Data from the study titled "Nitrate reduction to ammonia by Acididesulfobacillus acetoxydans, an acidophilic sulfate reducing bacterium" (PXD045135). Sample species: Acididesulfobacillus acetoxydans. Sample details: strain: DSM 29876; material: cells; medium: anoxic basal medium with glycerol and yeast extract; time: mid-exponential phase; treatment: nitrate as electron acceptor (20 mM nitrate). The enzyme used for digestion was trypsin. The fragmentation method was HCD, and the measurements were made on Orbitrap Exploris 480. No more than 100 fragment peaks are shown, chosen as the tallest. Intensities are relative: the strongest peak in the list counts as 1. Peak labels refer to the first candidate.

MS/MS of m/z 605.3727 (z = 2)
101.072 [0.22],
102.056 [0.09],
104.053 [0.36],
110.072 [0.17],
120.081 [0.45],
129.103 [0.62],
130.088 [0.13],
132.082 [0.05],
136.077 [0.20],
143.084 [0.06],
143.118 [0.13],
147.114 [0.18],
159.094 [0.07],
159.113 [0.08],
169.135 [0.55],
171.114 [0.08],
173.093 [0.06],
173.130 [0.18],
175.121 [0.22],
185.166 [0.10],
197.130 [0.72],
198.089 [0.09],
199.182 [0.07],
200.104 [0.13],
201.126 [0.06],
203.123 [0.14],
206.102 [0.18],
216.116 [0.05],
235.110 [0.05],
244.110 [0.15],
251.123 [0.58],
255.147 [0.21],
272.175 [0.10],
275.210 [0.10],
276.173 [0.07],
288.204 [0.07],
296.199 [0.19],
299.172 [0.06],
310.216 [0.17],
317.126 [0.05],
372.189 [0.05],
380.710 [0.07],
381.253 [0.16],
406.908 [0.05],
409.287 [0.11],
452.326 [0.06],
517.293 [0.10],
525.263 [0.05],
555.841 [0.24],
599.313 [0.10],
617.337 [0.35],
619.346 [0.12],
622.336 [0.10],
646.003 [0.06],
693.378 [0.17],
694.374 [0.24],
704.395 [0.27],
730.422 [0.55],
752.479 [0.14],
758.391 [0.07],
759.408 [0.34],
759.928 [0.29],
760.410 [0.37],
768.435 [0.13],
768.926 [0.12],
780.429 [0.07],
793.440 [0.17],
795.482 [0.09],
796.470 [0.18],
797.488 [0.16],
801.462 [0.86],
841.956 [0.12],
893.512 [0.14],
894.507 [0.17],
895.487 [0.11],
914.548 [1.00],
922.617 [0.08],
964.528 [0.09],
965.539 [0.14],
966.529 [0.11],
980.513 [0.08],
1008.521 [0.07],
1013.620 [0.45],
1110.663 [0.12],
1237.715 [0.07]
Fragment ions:
y1 175.12
y5 617.34
y6 730.42
y7 801.46
y8 914.55
y9 1013.62
y10 1110.66
y10++ 555.84
b2 197.13
b3 296.20
b4 409.29
a2 169.14
internal PVL 310.22
internal PVLA 381.25
imm. Q 101.07
Top candidate: VPVLALSQLNR
Confidence: near certain, 99%
Chemical formula: C54H96N16O15 | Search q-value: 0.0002 | Source protein: Replicative DNA helicase (DEACI_0411, A0A8S0VVM0) | Organism: Acididesulfobacillus acetoxydans | Order not shown by the fragments: S7-N10